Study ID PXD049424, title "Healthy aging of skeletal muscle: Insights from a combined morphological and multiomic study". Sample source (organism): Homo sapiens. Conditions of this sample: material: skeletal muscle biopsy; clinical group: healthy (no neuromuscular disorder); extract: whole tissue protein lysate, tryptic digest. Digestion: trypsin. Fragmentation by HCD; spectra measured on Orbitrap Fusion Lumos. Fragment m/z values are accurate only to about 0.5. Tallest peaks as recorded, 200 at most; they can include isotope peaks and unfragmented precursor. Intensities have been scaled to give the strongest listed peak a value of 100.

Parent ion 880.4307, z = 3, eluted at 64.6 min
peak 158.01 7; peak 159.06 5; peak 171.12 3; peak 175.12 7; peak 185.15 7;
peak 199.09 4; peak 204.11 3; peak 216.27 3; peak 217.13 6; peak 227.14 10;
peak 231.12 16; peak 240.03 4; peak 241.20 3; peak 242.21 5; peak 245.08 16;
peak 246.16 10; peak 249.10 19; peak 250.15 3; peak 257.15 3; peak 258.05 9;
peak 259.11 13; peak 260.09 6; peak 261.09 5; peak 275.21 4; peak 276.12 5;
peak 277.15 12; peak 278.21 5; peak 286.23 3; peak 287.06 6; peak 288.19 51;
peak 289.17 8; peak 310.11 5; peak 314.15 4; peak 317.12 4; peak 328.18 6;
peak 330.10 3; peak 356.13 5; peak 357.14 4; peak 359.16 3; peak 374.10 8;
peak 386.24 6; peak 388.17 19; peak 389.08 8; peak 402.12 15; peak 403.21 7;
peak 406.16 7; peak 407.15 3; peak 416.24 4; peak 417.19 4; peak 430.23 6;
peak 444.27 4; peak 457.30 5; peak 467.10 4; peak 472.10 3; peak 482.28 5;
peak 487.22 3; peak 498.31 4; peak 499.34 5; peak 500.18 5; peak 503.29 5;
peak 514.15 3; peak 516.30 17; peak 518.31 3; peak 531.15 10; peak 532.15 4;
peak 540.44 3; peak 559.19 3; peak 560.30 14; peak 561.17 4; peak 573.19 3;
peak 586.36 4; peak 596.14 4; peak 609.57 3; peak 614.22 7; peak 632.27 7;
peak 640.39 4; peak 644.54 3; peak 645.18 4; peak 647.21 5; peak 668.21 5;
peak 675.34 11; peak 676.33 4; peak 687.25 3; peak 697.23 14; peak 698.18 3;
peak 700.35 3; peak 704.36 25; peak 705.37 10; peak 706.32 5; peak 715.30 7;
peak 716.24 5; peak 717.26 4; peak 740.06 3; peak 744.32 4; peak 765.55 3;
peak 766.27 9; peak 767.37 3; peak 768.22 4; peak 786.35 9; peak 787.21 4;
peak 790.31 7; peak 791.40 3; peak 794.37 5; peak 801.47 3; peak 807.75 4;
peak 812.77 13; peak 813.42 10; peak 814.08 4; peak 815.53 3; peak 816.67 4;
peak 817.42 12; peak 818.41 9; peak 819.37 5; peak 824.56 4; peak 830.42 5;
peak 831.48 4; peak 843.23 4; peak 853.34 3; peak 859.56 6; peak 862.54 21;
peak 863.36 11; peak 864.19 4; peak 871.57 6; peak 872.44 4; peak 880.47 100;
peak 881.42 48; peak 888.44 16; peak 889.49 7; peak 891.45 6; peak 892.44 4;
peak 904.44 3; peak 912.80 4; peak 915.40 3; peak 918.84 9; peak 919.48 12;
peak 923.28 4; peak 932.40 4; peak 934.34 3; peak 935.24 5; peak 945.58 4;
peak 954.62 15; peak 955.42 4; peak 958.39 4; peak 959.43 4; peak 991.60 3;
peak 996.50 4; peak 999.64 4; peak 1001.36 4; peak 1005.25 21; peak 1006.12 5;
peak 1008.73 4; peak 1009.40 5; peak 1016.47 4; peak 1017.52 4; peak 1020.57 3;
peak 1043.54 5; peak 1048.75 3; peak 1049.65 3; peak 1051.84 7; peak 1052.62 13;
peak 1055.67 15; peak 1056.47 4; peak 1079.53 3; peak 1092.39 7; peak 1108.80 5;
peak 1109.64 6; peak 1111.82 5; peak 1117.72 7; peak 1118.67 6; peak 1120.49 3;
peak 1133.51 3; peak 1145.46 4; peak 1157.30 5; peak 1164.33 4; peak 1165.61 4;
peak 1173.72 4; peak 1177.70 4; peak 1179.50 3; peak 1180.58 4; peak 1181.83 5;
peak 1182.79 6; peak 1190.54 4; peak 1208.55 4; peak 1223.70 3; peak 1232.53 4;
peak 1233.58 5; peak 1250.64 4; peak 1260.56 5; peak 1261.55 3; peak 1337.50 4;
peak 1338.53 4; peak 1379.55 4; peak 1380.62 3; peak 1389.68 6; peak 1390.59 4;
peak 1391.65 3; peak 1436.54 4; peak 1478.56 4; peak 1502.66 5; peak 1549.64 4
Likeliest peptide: EFEMSGLQSKIEDEQALGMQLQK [very strong, 99%]
Modifications: none
Elemental formula: C112H183N29O40S2
Calculated monoisotopic mass: 2638.2619 Da
From protein: Myosin-1 (MYH1, P12882)
Taxon: Homo sapiens
Precursor neutral mass: 2638.270 Da
Order not shown by the fragments: E1-F2, M4-L7, Q22-K23
Fragment assignments: a2 = 249.10; y2-H2O = 257.15; y2 = 275.21; b2 = 277.15; y3 = 388.17; b3 = 406.16; y4-H2O = 498.31; y4 = 516.30; y5 = 647.21; y6 = 704.36; y6 iso1 = 705.37; b7 = 794.37; y7 = 817.42; y15++ = 859.56; y8 = 888.44; y8 iso1 = 889.49; b9 = 1009.40; y9 = 1016.47; b10-NH3 = 1120.49; y10 = 1145.46; b11-H2O = 1232.53; b11 = 1250.64; y11 = 1260.56; y11 iso1 = 1261.55; b12 = 1379.55; b12 iso1 = 1380.62; y12 = 1389.68; y12 iso1 = 1390.59; y13 = 1502.66